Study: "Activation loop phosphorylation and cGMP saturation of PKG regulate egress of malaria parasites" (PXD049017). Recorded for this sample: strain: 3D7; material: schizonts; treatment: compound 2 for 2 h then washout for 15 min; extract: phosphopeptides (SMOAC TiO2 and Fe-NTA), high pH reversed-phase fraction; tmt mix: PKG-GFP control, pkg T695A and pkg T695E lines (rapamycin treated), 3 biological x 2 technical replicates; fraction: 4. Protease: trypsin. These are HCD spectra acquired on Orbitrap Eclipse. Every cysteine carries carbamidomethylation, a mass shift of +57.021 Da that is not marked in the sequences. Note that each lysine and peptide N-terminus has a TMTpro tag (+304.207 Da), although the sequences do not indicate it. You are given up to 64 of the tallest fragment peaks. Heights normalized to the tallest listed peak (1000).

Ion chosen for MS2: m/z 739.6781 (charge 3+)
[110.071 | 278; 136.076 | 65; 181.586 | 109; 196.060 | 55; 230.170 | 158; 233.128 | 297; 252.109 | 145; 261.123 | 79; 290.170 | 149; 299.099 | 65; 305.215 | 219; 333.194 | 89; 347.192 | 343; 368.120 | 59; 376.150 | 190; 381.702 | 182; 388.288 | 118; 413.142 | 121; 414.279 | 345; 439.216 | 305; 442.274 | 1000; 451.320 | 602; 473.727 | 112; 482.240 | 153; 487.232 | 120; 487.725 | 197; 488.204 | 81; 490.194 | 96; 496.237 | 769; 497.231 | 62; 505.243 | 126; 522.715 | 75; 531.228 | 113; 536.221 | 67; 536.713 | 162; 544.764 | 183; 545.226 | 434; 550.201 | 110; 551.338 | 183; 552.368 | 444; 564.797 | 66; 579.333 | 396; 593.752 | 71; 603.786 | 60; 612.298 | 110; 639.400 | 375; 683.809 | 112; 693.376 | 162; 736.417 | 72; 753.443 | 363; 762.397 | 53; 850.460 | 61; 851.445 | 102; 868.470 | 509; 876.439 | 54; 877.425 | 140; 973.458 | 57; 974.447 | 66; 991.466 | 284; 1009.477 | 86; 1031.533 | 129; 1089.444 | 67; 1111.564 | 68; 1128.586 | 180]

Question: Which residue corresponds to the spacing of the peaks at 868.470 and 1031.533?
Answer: That is a gap of 163.063, so it matches tyrosine (Y) (residue mass 163.063).

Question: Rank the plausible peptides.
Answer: HHNS(ph)DNPYDNSTK
Match confidence: 99%
Runners-up: none in contention

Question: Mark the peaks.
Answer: 110.07 = immonium H, 136.08 = immonium Y, 233.13 = PY-CO internal, 252.11 = HN internal, 261.12 = PY internal, 290.17 = b2^2, 305.22 = cleaved tag, 347.19 = b3^2, 376.15 = PYD internal, 381.70 = b4-H3PO4^2, 414.28 = a1, 439.22 = b5-H3PO4^2, 442.27 = b1, 451.32 = y1, 488.20 = b5^2, 490.19 = DNPY internal, 496.24 = b6-H3PO4^2, 536.22 = b6-H2O^2, 536.71 = b6-NH3^2, 544.76 = b7-H3PO4^2, 545.23 = b6^2, 551.34 = a2, 552.37 = y2, 564.80 = y7^2, 579.33 = b2, 593.75 = b7^2, 639.40 = y3, 683.81 = b9-H3PO4^2, 693.38 = b3, 736.42 = y4-NH3, 753.44 = y4, 762.40 = b4-H3PO4, 850.46 = y5-H2O, 851.45 = y5-NH3, 868.47 = y5, 877.43 = b5-H3PO4, 991.47 = b6-H3PO4, 1031.53 = y6, 1089.44 = b6, 1111.56 = y7-NH3, 1128.59 = y7

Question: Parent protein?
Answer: U1 small nuclear ribonucleoprotein 70 kDa homolog, putative (PF3D7_1367100, Q8ID37), residues 371 to 383.